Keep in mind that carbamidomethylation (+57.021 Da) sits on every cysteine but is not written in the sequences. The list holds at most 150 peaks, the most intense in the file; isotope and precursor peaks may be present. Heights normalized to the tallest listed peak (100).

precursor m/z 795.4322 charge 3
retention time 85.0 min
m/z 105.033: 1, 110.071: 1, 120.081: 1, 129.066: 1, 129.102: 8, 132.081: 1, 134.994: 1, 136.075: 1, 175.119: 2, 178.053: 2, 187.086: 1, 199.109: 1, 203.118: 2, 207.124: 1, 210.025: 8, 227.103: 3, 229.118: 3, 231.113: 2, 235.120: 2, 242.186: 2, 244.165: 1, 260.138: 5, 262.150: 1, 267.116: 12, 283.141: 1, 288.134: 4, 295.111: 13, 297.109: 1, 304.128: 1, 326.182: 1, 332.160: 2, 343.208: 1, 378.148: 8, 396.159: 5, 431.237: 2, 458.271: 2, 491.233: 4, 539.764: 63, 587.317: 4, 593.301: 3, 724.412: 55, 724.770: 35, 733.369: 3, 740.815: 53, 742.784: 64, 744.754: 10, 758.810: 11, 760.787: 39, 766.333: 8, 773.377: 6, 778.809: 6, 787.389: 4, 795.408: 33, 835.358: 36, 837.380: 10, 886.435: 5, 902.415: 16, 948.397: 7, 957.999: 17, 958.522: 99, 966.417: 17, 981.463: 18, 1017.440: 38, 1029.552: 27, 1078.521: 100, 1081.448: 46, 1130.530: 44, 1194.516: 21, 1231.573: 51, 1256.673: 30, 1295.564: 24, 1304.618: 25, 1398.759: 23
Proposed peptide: LDLKPGAGSFAAGAVAPHPGINPAR, probability 0.90
Mods: none; Precursor mass error: -0.5 ppm; Bonds covered: 10 of 24; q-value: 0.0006; Source protein: Ubiquinol oxidase (AOX1, O65000); Protein positions: 77-101; Species: Chlamydomonas reinhardtii; Order taken from the database: L1-D2, L3-K4, P5-F10, A11-A14, P19-N22, P23-A24
Marked peaks:
- 110.07: immonium H
- 120.08: immonium F
- 175.12: y1
- 229.12: b2
- 283.14: int. NPA
- 326.18: y3-NH3
- 343.21: y3
- 431.24: y8 2+
- 724.41: y7
- 958.00: y21 2+
- 958.52: y9
- 1029.55: y10
- 1256.67: b14
- 1398.76: y15

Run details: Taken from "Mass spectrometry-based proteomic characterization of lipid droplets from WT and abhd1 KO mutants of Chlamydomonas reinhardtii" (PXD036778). Material from Chlamydomonas reinhardtii was analysed. Recorded for this sample: material: isolated lipid droplets; treatment: nitrogen starvation; genotype: abhd1-2 knockout. The sample was digested using trypsin. The instrument was Q Exactive HF.